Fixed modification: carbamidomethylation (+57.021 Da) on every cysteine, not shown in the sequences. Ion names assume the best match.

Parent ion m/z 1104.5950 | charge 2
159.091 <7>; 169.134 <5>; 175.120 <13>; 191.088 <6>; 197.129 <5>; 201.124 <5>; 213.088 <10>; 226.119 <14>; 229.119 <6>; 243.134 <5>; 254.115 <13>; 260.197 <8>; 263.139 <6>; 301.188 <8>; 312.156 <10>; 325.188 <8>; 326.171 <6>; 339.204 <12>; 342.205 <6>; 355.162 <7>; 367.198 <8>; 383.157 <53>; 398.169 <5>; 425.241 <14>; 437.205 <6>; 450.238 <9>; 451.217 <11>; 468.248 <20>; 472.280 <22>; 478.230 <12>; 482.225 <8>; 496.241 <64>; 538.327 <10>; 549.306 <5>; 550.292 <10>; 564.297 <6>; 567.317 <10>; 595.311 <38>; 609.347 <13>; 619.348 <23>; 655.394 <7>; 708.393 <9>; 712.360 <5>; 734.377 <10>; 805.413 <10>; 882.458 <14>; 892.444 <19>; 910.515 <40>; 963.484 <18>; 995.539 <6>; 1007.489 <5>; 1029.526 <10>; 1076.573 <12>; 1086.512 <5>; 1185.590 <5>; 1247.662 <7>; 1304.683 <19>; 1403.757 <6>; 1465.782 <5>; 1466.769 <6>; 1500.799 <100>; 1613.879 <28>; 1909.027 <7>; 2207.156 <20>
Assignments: y_2 at 260.197, y_4 at 472.280, y_5 at 619.348, y_6 at 734.377, y_7 at 805.413, y_8 at 892.444, y_9 at 963.484, y_10 at 1076.573, y_12 at 1304.683, y_14 at 1500.799, y_15 at 1613.879, b_3 at 254.115, b_4 at 383.157, b_5 at 496.241, b_6 at 595.311, b_7 at 708.393, b_5-H2O at 478.230, a_3 at 226.119, a_4 at 355.162, a_5 at 468.248, a_6 at 567.317, PV-CO internal at 169.134, PV internal at 197.129, VE-CO internal at 201.124, PD internal at 213.088, VE internal at 229.119, EL internal at 243.134, PVD internal at 312.156, PDL internal at 326.171, VEL internal at 342.205, LPVD internal at 425.241, PVDIL internal at 538.327
Assignment: N(-nh3)GVELVLPVDILASADFPDLK [more likely than not, 70%]
Precursor neutral mass: 2207.175 Da

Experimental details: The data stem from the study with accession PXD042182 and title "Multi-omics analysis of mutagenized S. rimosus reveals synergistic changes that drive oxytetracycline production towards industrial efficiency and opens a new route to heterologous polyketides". In terms of species, the sample is from Streptomyces rimosus subsp. rimosus. Sample conditions: material: cells. Protease for the digest: trypsin. The instrument was Q Exactive HF. Multiply charged fragments may be listed at their singly charged m/z, since the data were charge-deconvoluted.